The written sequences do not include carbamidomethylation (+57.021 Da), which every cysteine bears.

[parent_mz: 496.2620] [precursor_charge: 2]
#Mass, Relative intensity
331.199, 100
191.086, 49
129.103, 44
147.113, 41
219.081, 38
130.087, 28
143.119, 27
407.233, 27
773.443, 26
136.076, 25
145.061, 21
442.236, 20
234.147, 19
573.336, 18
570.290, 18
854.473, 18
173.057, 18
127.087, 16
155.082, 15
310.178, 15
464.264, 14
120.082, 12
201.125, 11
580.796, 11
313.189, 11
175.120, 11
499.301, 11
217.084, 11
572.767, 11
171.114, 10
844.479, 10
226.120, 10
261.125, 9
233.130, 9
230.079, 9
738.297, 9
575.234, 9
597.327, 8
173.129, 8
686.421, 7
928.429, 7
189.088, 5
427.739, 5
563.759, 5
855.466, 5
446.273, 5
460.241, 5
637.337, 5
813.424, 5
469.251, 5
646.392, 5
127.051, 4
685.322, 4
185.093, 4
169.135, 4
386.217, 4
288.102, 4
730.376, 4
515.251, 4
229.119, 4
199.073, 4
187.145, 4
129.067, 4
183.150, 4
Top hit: M[Oxidation]ASILEPSK
Certainty: very high
Close rivals: none found
Chemical formula: C42H74N10O15S
Theoretical neutral mass: 990.5056 Da
Precursor mass error: +3.9 ppm
Share of listed intensity explained: 51%
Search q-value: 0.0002
Measured neutral mass: 990.509 Da
Peak assignments: 129.103: y1-H2O | 130.087: y1-NH3 | 147.113: y1 | 155.082: b2-CH4SO | 173.129: internal SI-CO | 185.093: internal PS | 191.086: a2 | 201.125: internal SI | 219.081: b2 | 234.147: y2 | 288.102: b3-H2O | 313.189: y3-H2O | 331.199: y3 | 442.236: y4-H2O | 460.241: y4 | 464.264: precursor-CH4SO 2+ | 597.327: b6-CH4SO | 773.443: y7 | 844.479: y8

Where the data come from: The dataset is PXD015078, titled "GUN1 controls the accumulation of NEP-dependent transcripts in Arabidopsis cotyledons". The material is from Arabidopsis thaliana. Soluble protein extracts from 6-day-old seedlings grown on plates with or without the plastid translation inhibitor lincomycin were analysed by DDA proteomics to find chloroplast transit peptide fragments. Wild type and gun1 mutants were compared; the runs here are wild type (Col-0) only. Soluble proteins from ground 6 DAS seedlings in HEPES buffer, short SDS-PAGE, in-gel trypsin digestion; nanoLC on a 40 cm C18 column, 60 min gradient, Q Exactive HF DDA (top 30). Conditions of this sample: strain: Col-0; genotype: wild type; material: seedlings (cotyledons); treatment: lincomycin; time: 6 days after sowing; extract: soluble protein fraction. Digestion protease: trypsin.